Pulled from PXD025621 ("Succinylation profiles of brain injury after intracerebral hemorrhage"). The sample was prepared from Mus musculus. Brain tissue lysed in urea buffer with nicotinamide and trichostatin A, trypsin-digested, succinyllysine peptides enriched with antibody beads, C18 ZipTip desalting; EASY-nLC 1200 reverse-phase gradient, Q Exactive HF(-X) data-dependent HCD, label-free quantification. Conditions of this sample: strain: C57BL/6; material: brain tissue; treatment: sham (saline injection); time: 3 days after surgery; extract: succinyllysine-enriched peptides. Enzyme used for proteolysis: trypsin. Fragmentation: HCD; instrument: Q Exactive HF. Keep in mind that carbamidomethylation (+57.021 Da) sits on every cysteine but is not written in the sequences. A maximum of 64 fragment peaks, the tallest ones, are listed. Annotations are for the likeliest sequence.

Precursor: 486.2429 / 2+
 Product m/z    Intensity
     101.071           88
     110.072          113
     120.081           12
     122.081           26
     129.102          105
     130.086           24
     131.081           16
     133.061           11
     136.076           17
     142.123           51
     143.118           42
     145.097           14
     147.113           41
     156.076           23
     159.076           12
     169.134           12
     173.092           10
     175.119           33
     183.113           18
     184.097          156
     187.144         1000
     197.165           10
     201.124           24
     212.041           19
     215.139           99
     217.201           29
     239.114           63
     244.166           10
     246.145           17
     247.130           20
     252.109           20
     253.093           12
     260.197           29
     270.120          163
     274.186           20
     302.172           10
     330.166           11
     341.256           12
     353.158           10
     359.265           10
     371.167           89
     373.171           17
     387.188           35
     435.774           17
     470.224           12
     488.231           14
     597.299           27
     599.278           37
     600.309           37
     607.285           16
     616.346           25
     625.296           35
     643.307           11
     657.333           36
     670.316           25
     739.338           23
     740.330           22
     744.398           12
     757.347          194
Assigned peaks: Imm-H at 110.072; int SA-CO at 131.081; y(1) at 133.061; int SA at 159.076; int IS-H2O at 183.113; a(2) at 187.144; int IS at 201.124; b(2) at 215.139; int TH at 239.114; y(2)-H2O at 252.109; y(2)-NH3 at 253.093; y(2) at 270.120; b(3) at 302.172; int K[+100.0160]T at 330.166; y(3)-H2O at 353.158; y(3) at 371.167; int SAK[+100.0160] at 387.188; y(4) at 599.278; y(5) at 670.316; y(6)-H2O at 739.338; y(6) at 757.347
Candidate peptides:
1) TISAK[+100.0160]THN, 90%
Theoretical neutral mass: 970.4720 Da
Intensity explained: 64%
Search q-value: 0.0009
Protein match: Dihydropyrimidinase-related protein 2 (Dpysl2, O08553)
Organism: Mus musculus
Specificity: one end was not made by the enzyme
Residues whose order the peaks leave open: T1-I2